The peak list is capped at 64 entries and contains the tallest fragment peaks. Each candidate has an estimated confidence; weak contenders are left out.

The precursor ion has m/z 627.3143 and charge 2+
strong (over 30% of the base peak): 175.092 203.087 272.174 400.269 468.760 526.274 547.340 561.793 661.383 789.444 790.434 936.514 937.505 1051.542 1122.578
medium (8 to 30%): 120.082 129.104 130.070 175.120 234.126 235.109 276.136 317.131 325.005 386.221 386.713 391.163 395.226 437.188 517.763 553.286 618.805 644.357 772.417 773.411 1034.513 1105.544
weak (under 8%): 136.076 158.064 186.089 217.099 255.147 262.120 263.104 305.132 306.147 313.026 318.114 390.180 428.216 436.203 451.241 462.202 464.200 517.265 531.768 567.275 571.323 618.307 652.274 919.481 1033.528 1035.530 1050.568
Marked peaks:
m/z 175.120: y1 +R
m/z 272.174: y2 +P
m/z 400.269: y3 +K
m/z 547.340: y4 +F
m/z 661.383: y5 +N
m/z 789.444: y6 +Q
m/z 395.226: y6++
m/z 936.514: y7 +F
m/z 468.760: y7++
m/z 1051.542: y8 +N(deam)
m/z 526.274: y8++
m/z 1122.578: y9 +A
m/z 561.793: y9++
m/z 203.087: b2 +MA
m/z 318.114: b3 +N(deam)
m/z 255.147: y2-NH3
m/z 644.357: y5-NH3
m/z 772.417: y6-NH3
m/z 386.713: y6-NH3++
m/z 919.481: y7-NH3
m/z 1034.513: y8-NH3
m/z 517.763: y8-NH3++
m/z 1105.544: y9-NH3
m/z 175.092: a2
m/z 618.307: precursor-H2O++
m/z 618.805: precursor-NH3++
m/z 234.126: internal NF-CO
m/z 235.109: internal N(deam)F-CO
m/z 262.120: internal NF
m/z 263.104: internal N(deam)F
m/z 276.136: internal FQ
m/z 390.180: internal FQN
m/z 391.163: internal N(deam)FQ
m/z 462.202: internal AN(deam)FQ
m/z 120.082: F immonium
Best candidate: MAN(deam)FQNFKPR (fairly high)
Molecular formula: C56H84N16O15S; Calculated mass: 1252.6023 Da; Share of listed intensity explained: 79%; Bonds covered: 9 of 9; Taxon: Homo sapiens

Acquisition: Biological source: Homo sapiens. enzyme=trypsin. Dissociation method: HCD.